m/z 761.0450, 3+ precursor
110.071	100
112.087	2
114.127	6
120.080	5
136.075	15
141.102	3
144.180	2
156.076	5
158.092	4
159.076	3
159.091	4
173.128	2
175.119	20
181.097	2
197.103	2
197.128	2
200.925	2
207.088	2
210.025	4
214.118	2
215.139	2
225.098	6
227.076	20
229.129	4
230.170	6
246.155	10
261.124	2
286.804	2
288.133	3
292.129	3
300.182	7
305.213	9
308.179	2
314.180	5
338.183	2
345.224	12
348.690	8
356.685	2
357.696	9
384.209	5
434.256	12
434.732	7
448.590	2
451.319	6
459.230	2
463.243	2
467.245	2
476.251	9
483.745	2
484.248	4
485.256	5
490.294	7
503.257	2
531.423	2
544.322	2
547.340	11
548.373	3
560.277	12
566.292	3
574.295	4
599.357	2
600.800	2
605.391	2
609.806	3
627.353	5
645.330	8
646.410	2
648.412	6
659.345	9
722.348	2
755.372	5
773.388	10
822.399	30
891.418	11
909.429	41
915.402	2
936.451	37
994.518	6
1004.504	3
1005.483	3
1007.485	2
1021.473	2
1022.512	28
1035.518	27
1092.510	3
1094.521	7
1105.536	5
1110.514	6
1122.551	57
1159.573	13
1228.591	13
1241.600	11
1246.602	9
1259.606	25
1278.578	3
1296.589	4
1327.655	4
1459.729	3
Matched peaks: 175.12 = y1 +R, 246.16 = y2 +A, 345.22 = y3 +V, 574.30 = y5 +ND, 645.33 = y6 +A, 773.39 = y7 +Q, 936.45 = y8 +Y, 1035.52 = y9 +V, 1122.55 = y10 +S, 1259.61 = y11 +H, 1459.73 = y13 +SI, 434.26 = b1 +(+304.21)-E, 547.34 = b2 +L, 822.40 = b4 +C(+57.02)D, 909.43 = b5 +S, 1022.51 = b6 +I, 1159.57 = b7 +H, 1246.60 = b8 +S, 158.09 = y1-NH3, 229.13 = y2-NH3, 1241.60 = y11-H2O, 891.42 = b5-H2O, 1004.50 = b6-H2O, 1228.59 = b8-H2O, 1327.66 = b9-H2O, 994.52 = a6, 755.37 = precursor-NH3 3+, 197.10 = int. HS-CO, 207.09 = int. HS-H2O, 225.10 = int. HS, 292.13 = int. YQ, 338.18 = int. SIH, 110.07 = H immonium, 112.09 = R-NH3 immonium, 136.08 = Y immonium, 305.21 = intact tag
Top candidate: (+304.21)-ELC(+57.02)DSIHSVYQANDVAR, high
Modified residues: a TMTpro tag on the N-terminus and carbamidomethylation on C3 | Mass error: +0.1 ppm | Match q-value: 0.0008 | Measured neutral mass: 2280.113 Da

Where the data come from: Digestion protease: trypsin. The instrument used was Orbitrap Exploris 480. Charge deconvolution was applied to those fragments whose charge was readable.